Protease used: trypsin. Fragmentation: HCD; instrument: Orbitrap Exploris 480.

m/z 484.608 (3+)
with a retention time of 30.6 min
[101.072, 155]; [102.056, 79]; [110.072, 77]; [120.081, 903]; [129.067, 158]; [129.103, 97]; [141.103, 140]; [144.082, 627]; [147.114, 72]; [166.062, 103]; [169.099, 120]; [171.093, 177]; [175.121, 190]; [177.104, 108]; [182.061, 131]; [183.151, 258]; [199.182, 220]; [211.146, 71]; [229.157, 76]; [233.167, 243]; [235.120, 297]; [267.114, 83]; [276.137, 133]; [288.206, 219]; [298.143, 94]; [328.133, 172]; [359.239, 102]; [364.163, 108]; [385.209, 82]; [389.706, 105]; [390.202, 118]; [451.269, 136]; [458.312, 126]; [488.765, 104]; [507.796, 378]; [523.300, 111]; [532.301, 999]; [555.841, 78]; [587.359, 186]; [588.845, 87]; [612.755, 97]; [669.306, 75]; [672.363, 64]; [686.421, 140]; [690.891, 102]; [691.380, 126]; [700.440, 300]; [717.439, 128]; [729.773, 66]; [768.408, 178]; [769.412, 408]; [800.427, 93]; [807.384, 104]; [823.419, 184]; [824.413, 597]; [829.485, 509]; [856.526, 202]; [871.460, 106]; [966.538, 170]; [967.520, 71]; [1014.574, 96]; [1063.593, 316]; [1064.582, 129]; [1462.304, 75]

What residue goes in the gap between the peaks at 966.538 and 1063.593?
The two peaks differ by 97.055; this matches proline (P), residue mass 97.053.

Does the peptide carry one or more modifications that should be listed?
None to report.

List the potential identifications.
AGFLPHEIEVIAR 0.99

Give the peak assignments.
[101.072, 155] a2; [102.056, 79] Imm-E; [110.072, 77] Imm-H; [120.081, 903] Imm-F; [129.067, 158] b2; [129.103, 97] unassigned; [141.103, 140] unassigned; [144.082, 627] unassigned; [147.114, 72] unassigned; [166.062, 103] unassigned; [169.099, 120] unassigned; [171.093, 177] unassigned; [175.121, 190] y1; [177.104, 108] unassigned; [182.061, 131] unassigned; [183.151, 258] unassigned; [199.182, 220] unassigned; [211.146, 71] unassigned; [229.157, 76] unassigned; [233.167, 243] unassigned; [235.120, 297] unassigned; [267.114, 83] unassigned; [276.137, 133] b3; [288.206, 219] unassigned; [298.143, 94] unassigned; [328.133, 172] unassigned; [359.239, 102] y3; [364.163, 108] PHE internal; [385.209, 82] unassigned; [389.706, 105] unassigned; [390.202, 118] unassigned; [451.269, 136] unassigned; [458.312, 126] y4; [488.765, 104] unassigned; [507.796, 378] unassigned; [523.300, 111] y9-H2O^2; [532.301, 999] y9^2; [555.841, 78] unassigned; [587.359, 186] y5; [588.845, 87] y10^2; [612.755, 97] unassigned; [669.306, 75] unassigned; [672.363, 64] unassigned; [686.421, 140] unassigned; [690.891, 102] y12^2; [691.380, 126] unassigned; [700.440, 300] y6; [717.439, 128] unassigned; [729.773, 66] unassigned; [768.408, 178] unassigned; [769.412, 408] unassigned; [800.427, 93] unassigned; [807.384, 104] unassigned; [823.419, 184] unassigned; [824.413, 597] unassigned; [829.485, 509] y7; [856.526, 202] unassigned; [871.460, 106] unassigned; [966.538, 170] y8; [967.520, 71] unassigned; [1014.574, 96] unassigned; [1063.593, 316] y9; [1064.582, 129] unassigned; [1462.304, 75] unassigned

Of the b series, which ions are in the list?
b2 and b3.

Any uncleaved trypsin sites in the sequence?
No.

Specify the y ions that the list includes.
y1, y3, y4, y5, y6, y7, y8, y9, y10 and y12.